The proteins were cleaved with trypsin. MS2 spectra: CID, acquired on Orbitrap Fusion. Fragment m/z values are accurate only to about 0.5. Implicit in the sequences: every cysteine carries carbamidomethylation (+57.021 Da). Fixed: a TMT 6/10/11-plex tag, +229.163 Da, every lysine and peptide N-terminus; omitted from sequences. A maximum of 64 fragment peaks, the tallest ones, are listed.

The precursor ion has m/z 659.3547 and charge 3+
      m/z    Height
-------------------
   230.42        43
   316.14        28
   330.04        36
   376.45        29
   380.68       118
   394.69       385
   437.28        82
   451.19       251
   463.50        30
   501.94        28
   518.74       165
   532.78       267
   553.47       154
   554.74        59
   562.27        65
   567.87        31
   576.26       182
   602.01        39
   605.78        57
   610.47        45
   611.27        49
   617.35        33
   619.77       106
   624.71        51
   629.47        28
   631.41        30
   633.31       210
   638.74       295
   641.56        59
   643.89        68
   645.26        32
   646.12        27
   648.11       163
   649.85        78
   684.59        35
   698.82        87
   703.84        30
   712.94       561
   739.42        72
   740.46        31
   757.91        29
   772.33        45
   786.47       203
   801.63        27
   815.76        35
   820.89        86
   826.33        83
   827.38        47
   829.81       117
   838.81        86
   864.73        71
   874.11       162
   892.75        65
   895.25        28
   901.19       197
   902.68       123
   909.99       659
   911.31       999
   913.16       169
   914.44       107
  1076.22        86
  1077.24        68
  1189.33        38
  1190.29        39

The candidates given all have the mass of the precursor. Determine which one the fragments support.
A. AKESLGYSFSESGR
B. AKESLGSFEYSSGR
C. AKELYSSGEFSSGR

AKELYSSGEFSSGR, labeled C. Matched ions (b and y): 9 for A, 8 for B and 16 for C.

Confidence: 99%
Annotation: {"b3++": 394.69, "b4++": 451.19, "b7++": 619.77, "b8-H2O++": 638.74, "b8++": 648.11, "b11-NH3++ or b11-H2O++": 820.89, "y8": 826.33, "y8 isotope": 827.38, "y13++": 838.81, "y9-H2O": 895.25, "b13++": 901.19, "y9": 913.16, "y10": 1076.22, "y10 isotope": 1077.24, "y11": 1189.33}